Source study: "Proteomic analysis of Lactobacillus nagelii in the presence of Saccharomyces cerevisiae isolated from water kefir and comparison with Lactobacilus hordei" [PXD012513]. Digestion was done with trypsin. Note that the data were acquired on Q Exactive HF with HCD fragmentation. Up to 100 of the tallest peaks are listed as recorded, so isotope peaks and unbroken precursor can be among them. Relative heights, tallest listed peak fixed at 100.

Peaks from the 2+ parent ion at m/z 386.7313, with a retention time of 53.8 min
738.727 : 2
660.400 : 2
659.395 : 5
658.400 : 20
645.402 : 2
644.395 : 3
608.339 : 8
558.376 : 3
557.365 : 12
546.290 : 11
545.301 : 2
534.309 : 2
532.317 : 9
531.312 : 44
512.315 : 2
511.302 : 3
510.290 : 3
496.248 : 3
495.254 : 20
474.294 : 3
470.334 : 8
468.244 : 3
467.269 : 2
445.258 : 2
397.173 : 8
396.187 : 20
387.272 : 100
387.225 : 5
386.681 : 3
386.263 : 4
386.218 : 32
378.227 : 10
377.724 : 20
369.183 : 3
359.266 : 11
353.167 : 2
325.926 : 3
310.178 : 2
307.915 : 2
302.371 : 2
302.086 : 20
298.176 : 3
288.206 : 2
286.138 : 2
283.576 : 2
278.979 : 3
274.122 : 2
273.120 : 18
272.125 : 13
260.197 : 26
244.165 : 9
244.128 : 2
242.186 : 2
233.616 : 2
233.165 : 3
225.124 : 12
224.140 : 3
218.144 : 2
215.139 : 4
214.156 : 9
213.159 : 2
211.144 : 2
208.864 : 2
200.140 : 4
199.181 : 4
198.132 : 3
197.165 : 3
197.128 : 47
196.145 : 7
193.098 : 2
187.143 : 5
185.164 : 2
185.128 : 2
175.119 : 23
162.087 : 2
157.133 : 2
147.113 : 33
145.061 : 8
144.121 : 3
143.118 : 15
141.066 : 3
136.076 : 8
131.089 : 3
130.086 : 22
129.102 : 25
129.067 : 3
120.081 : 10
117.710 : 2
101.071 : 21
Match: QLGDVLK
Confidence in the match: firm, 99%
Mass error: -1.3 ppm | Share of listed intensity explained: 41%
Explained peaks:
y1	147.113
y2	260.197
y3	359.266
y4	474.294
y5	531.312
y6	644.395
y1-H2O	129.102
y1-NH3	130.086
y2-H2O	242.186
b2-H2O	224.140
b2-NH3	225.124
b4-H2O	396.187
b4-NH3	397.173
b5-H2O	495.254
b6-H2O	608.339
a1	101.071
a2	214.156
precursor-H2O++	377.724
internal VL-CO	185.164
internal VL	213.159
internal GDV	272.125
internal LGD	286.138
y1-NH3 M+1	131.089
precursor-H2O++ M+1	378.227
y5 M+1	532.317
y6 M+1	645.402